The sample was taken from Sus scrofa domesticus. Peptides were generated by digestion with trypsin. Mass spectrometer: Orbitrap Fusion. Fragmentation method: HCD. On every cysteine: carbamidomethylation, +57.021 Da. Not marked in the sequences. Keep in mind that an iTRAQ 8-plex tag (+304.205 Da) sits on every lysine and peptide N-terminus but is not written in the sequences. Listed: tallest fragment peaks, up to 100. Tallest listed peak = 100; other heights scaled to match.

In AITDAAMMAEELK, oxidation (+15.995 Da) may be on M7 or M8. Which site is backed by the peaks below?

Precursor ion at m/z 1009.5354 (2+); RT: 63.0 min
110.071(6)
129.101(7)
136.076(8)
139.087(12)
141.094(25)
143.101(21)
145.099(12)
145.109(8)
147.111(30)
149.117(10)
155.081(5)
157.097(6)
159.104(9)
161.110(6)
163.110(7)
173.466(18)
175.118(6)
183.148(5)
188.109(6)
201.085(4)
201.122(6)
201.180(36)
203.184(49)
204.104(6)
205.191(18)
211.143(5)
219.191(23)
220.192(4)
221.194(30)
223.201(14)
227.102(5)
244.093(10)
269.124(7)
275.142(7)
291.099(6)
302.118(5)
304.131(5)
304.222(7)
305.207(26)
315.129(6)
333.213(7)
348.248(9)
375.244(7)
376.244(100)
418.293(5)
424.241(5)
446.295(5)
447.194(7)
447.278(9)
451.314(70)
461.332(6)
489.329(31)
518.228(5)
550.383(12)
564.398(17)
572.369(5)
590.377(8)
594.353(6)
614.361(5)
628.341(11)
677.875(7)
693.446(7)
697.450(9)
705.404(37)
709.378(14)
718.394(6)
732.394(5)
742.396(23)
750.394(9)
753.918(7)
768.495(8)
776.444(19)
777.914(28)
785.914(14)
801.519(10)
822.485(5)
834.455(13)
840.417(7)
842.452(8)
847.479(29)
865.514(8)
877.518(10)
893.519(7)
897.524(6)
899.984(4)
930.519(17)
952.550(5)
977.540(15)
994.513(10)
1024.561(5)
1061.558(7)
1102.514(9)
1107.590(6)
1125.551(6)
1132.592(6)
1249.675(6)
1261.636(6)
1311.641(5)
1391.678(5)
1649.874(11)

So it is M7: AITDAAM[+15.9949]MAEELK. Placement on M7 fits b7 at 994.513 and y6 at 1024.561; placement on M8 does not.

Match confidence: 98%
Peak assignments: 451.31 [y1 +K], 564.40 [y2 +L], 693.45 [y3 +E], 822.49 [y4 +E], 893.52 [y5 +A], 1024.56 [y6 +M], 376.24 [b1 +A], 489.33 [b2 +I], 590.38 [b3 +T], 705.40 [b4 +D], 776.44 [b5 +A], 847.48 [b6 +A], 994.51 [b7 +M[+15.9949]], 1125.55 [b8 +M], 1107.59 [y7-CH4SO], 1249.68 [y9-CH4SO], 572.37 [b3-H2O], 930.52 [b7-CH4SO], 1061.56 [b8-CH4SO], 1132.59 [b9-CH4SO], 1261.64 [b10-CH4SO], 348.25 [a1], 461.33 [a2], 977.54 [precursor-CH4SO²⁺]